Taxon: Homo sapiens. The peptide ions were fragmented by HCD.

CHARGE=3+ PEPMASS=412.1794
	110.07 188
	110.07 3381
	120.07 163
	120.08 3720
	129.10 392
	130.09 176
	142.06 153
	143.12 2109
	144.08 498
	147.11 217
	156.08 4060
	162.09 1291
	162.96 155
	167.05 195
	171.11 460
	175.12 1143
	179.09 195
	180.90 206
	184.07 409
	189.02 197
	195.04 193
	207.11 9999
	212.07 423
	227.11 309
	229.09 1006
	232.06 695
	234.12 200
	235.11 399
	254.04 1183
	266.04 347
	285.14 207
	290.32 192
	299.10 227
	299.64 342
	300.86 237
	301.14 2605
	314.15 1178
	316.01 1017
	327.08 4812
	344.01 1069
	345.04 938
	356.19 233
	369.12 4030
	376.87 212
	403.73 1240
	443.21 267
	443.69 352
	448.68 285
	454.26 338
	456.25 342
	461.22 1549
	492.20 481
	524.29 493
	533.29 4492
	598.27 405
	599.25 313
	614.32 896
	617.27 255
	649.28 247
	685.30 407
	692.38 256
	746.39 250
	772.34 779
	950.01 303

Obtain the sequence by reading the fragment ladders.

The precursor at m/z 412.1794, charge 3+, has a neutral mass of 1233.516 Da.

The y ions, taken from the C-terminus, build up from water plus a proton (19.018):
y1 156.08: +137.06 = H
y2 227.11: +71.03 = A
y3 314.15: +87.04 = S
y4 461.22: +147.07 = F
y5 598.27: +137.05 = H
y6 685.30: +87.03 = S
y7 772.34: +87.04 = S
Going from the last y ion to the whole peptide (MH+): 462.18 = unidentified residues

So far the sequence reads [462.18 Da]SSHFSAH, with masses in place of the unread parts.

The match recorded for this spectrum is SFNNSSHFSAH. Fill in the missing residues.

SFNN weighs 462.186, for the gap of 462.18.
Peptide mass: 1233.516 Da (calculated).

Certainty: 0.99
Peak labels:
156.08,y(1)
227.11,y(2)
314.15,y(3)
461.22,y(4)
598.27,y(5)
299.64,y(5)(2+)
685.30,y(6)
772.34,y(7)
443.69,y(8)(2+)
235.11,b(2)
443.21,y(4)-H2O
492.20,y(9)-NH3(2+)
207.11,a(2)
229.09,int(NN)
110.07,immonium H
120.08,immonium F